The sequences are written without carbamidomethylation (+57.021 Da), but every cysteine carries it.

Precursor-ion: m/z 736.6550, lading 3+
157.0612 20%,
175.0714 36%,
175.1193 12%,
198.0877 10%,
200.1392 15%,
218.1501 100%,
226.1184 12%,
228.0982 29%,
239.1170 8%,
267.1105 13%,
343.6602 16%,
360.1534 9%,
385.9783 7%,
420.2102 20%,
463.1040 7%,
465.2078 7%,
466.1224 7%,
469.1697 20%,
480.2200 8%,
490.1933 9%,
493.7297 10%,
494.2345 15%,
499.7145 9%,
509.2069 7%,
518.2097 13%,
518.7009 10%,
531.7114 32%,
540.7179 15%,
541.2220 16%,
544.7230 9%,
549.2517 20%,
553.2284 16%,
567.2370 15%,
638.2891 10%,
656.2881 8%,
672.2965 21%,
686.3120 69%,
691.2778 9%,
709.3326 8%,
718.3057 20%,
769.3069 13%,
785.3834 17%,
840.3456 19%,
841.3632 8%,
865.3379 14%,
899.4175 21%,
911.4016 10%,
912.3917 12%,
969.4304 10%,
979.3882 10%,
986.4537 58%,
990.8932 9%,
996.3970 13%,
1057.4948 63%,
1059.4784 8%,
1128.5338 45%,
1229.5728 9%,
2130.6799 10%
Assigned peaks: y2 at 218.1501; y4 at 420.2102; y5 at 549.2517; y6 at 686.3120; y6++ at 343.6602; y7 at 785.3834; y8 at 899.4175; y9 at 986.4537; y9++ at 493.7297; y10 at 1057.4948; y11 at 1128.5338; y12 at 1229.5728; b2 at 175.0714; b4 at 360.1534; b7 at 718.3057; b8 at 865.3379; b9 at 979.3882; b9++ at 490.1933; b10++ at 540.7179; y2-H2O at 200.1392; y9-NH3 at 969.4304; b2-H2O at 157.0612; b3-H2O at 228.0982; b10-H2O++ at 531.7114; b11-H2O++ at 567.2370; internal HE at 267.1105; internal HESD at 469.1697; internal NVHE at 480.2200; b10++ M+1 at 541.2220
Ranked matches: {"SSANKDDM(ox)NTAASNVHESDAK": "99%"}
Formula: C85H138N28O39S; Monoisotopic mass: 2206.9397 Da; Mass error: +1.6 ppm; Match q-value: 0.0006; Neutral mass: 2206.943 Da

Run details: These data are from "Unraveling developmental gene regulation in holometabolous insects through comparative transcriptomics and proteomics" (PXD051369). In terms of species, the sample is from Bombyx mori. Conditions of this sample: material: whole animal; time: egg, freshly laid (white); stage: egg. Enzyme used for proteolysis: trypsin. Instrument: Orbitrap Exploris 480 (fragmentation by HCD).